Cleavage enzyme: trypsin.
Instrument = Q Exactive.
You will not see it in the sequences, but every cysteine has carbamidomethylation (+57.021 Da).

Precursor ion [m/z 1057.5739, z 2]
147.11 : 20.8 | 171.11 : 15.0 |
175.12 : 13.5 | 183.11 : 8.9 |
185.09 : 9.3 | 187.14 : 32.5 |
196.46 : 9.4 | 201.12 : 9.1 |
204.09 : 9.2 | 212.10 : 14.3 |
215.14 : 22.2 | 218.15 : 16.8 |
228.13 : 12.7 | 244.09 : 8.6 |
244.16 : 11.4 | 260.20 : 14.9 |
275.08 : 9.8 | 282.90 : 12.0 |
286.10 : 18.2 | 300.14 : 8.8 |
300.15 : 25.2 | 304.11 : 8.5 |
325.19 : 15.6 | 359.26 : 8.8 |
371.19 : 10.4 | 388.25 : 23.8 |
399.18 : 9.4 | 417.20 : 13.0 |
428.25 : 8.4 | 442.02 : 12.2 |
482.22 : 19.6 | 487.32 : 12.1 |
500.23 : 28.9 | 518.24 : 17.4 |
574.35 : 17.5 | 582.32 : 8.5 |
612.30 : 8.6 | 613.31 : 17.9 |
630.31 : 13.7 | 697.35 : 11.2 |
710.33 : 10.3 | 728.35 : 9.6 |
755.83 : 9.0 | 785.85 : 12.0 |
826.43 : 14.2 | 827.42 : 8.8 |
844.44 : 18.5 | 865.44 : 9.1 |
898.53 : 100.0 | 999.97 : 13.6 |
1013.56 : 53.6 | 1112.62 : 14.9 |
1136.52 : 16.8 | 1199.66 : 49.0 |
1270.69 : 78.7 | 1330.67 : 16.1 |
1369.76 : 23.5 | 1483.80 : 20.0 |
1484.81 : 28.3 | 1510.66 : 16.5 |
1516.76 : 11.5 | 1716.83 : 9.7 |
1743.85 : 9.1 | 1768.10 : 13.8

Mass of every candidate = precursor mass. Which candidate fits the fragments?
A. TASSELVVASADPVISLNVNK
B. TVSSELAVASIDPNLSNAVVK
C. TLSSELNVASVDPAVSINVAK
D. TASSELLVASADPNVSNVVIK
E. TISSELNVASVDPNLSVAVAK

Which one? E, TISSELNVASVDPNLSVAVAK.

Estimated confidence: 0.99
Matched peaks: [(898.53, "y9"), (1270.69, "y13"), (1013.56, "y10"), (1199.66, "y12"), (187.14, "a2"), (500.23, "b5-H2O"), (1484.81, "y15+i"), (388.25, "y4"), (1369.76, "y14"), (215.14, "b2"), (147.11, "y1"), (1483.80, "y15"), (844.44, "b8"), (286.10, "int(SSE-H2O)"), (613.31, "b6-H2O"), (574.35, "y6"), (518.24, "b5"), (218.15, "y2"), (325.19, "int(PNL)"), (171.11, "int(VA)"), (1112.62, "y11"), (212.10, "int(PN)"), (826.43, "b8-H2O"), (417.20, "int(ISSE)"), (228.13, "int(LN)"), (487.32, "y5"), (371.19, "b4-H2O"), (728.35, "b7-NH3"), (399.18, "int(SVDP)"), (201.12, "y2-NH3"), (582.32, "int(PNLSVA)"), (304.11, "int(SSE)")]